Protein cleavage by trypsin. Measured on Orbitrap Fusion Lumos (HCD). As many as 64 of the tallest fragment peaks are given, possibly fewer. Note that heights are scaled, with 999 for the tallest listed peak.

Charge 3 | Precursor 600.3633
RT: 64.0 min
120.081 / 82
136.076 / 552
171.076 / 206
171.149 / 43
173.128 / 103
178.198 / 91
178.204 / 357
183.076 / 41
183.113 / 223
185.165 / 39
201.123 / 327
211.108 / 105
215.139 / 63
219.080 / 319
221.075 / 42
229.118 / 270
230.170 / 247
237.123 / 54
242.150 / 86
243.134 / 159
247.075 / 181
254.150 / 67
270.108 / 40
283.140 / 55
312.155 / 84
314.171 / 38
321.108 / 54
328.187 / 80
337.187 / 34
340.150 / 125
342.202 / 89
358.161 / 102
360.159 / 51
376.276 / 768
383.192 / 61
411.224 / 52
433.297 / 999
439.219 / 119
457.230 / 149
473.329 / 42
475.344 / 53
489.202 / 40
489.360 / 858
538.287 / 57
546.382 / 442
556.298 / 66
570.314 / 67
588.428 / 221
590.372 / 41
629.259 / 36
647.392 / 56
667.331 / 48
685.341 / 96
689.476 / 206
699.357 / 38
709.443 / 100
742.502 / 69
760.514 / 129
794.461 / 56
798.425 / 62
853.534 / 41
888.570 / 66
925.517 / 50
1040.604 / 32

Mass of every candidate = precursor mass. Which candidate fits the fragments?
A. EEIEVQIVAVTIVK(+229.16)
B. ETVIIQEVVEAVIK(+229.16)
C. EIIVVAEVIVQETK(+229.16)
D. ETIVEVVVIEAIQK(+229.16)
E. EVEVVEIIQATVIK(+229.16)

Answer: E, EVEVVEIIQATVIK(+229.16). Tally of matched b and y ions: 4 for A, 3 for B, 2 for C, 1 for D and 12 for E.

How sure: 99%
What each peak is: {"201.12": "a2+", "211.11": "b2-H2O+", "215.14": "int EI-CO", "229.12": "b2+", "230.17": "intact tag", "242.15": "int IQ", "243.13": "int EI", "328.19": "int VEV", "340.15": "b3-H2O+", "342.20": "int VEI", "358.16": "b3+", "376.28": "y1+", "439.22": "b4-H2O+", "457.23": "b4+", "489.36": "y2+", "538.29": "b5-H2O+", "556.30": "b5+", "588.43": "y3+", "667.33": "b6-H2O+", "685.34": "b6+", "689.48": "y4+", "742.50": "y5-H2O+", "760.51": "y5+", "798.43": "b7+", "888.57": "y6+"}